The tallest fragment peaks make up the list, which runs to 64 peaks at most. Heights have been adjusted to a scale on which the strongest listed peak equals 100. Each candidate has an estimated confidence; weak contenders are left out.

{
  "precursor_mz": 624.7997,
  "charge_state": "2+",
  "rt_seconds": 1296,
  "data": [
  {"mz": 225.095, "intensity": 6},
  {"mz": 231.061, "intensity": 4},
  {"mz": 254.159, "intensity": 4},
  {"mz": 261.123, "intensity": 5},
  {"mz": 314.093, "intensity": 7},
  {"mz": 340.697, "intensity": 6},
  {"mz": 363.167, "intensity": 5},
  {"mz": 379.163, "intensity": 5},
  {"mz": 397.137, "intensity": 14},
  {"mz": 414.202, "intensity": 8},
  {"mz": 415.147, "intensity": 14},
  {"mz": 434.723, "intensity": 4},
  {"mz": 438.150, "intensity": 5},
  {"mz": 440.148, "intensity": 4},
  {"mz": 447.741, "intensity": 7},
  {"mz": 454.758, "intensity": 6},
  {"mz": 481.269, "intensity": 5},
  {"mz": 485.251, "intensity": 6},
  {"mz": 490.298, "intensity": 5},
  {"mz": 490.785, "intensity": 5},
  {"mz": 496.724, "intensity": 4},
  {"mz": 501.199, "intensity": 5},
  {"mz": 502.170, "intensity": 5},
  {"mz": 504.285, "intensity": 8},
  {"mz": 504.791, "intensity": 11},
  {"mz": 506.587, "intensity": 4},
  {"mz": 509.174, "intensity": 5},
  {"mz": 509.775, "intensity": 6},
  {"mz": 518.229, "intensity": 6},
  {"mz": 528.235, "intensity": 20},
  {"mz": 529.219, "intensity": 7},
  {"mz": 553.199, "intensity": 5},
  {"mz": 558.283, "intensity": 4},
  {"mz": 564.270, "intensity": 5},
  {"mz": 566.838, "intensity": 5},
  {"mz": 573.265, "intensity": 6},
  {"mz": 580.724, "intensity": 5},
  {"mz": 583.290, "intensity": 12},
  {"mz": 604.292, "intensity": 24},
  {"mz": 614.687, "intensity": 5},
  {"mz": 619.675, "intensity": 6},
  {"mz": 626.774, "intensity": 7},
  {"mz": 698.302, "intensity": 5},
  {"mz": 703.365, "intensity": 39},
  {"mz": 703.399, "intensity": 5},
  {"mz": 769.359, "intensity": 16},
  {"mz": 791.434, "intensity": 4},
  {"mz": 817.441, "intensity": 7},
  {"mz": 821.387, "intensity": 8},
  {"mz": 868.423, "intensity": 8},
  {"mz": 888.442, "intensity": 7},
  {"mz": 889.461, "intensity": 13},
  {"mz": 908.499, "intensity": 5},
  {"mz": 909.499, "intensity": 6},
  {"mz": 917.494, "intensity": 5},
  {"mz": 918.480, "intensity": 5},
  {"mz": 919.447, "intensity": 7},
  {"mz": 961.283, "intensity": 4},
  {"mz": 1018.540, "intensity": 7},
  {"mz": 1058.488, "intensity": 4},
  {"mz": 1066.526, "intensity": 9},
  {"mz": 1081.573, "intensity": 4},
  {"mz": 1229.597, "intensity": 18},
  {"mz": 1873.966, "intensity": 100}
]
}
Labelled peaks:
* 231.061 = b2
* 415.147 = b4-H2O
* 509.775 = y10 2+
* 528.235 = b5-H2O
* 558.283 = y11-H2O 2+
* 604.292 = y6
* 703.365 = y7
* 917.494 = y9
* 1018.540 = y10
Matches: {"DDTTIVDGVGEK": "90%"}
PTMs: none; Mass error: -2.6 ppm; Explained intensity: 21%; Bonds covered: 4 of 11; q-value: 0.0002; Protein: Chaperonin GroEL (groEL, B8H163); Location: 328-339; Observed mass: 1247.585 Da
Further peaks fit a co-eluting peptide: KRPYYSIVVADSHSPR, 3+, precursor 625.67. Ions: y5 583.290, y7 769.359, y8 868.423, b7 908.499

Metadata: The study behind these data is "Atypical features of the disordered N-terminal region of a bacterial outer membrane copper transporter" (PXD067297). Taxonomy: Caulobacter vibrioides NA1000. Sample conditions: strain: NA1000; medium: PYE. Digestion of the proteins employed trypsin. Spectra were acquired on timsTOF Pro.